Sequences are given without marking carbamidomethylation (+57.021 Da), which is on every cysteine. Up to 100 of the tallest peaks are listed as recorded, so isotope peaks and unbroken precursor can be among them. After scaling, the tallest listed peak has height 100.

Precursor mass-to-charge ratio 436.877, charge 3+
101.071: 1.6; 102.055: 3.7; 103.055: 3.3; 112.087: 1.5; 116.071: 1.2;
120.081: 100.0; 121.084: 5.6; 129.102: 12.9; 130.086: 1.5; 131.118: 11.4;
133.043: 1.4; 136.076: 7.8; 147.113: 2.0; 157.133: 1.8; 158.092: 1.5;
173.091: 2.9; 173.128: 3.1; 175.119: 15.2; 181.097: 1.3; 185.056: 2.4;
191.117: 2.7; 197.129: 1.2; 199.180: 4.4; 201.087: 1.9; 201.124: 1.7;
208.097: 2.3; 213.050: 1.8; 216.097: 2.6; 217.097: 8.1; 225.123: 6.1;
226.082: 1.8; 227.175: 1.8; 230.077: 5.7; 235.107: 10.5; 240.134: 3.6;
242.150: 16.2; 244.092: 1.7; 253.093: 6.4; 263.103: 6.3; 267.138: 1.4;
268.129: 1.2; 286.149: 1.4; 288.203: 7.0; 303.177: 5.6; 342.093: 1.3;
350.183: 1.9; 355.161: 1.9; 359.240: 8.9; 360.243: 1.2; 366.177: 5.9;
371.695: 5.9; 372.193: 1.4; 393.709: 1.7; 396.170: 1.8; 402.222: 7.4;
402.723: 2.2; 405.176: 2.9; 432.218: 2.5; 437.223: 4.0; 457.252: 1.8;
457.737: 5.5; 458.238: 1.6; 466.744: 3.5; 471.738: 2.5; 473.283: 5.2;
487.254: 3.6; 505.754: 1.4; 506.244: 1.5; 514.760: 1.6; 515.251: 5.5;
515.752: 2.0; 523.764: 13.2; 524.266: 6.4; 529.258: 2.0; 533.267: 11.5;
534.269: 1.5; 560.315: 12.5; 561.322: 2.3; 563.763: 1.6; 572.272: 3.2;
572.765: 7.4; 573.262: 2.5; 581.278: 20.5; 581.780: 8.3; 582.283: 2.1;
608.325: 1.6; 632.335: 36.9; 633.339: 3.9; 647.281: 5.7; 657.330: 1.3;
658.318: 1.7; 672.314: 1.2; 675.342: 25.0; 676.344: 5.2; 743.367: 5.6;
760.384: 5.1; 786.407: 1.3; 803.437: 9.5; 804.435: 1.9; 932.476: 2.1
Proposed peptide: FDNEKDSNAIR, secure, 99%
Mods: none; Theoretical neutral mass: 1307.6106 Da; Share of listed intensity explained: 58%; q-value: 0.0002; Precursor neutral mass: 1307.609 Da
Ions assigned: 175.12 = y1, 288.20 = y2, 359.24 = y3, 473.28 = y4, 560.32 = y5, 675.34 = y6, 803.44 = y7, 402.22 = y7++, 932.48 = y8, 466.74 = y8++, 523.76 = y9++, 581.28 = y10++, 263.10 = b2, 158.09 = y1-NH3, 657.33 = y6-H2O, 658.32 = y6-NH3, 786.41 = y7-NH3, 393.71 = y7-NH3++, 457.74 = y8-H2O++, 514.76 = y9-H2O++, 515.25 = y9-NH3++, 572.27 = y10-H2O++, 572.77 = y10-NH3++, 235.11 = a2, 216.10 = int. NE-CO, 226.08 = int. NE-H2O, 230.08 = int. DN, 244.09 = int. NE, 102.06 = imm. E, 112.09 = imm. R-NH3, 120.08 = imm. F, 121.08 = imm. F isotope, 360.24 = y3 isotope, 402.72 = y7++ isotope, 458.24 = y8-H2O++ isotope, 515.75 = y9-NH3++ isotope, 524.27 = y9++ isotope, 561.32 = y5 isotope, 573.26 = y10-NH3++ isotope, 581.78 = y10++ isotope, 582.28 = y10++ 2nd isotope, 676.34 = y6 isotope, 804.44 = y7 isotope

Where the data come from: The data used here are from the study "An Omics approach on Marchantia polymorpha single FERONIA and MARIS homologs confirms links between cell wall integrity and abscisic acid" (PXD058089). The specimen is from Marchantia polymorpha. Sample details: run type: fraction series; material: thallus with rhizoids; pooled conditions: Tak-1, Tak-2, Mpfer-1, Mpmri-1; extract: strong cation exchange fractionation; fraction: SCX fraction 6. The enzyme used for digestion was trypsin. Instrument: Q Exactive Plus (fragmentation by HCD).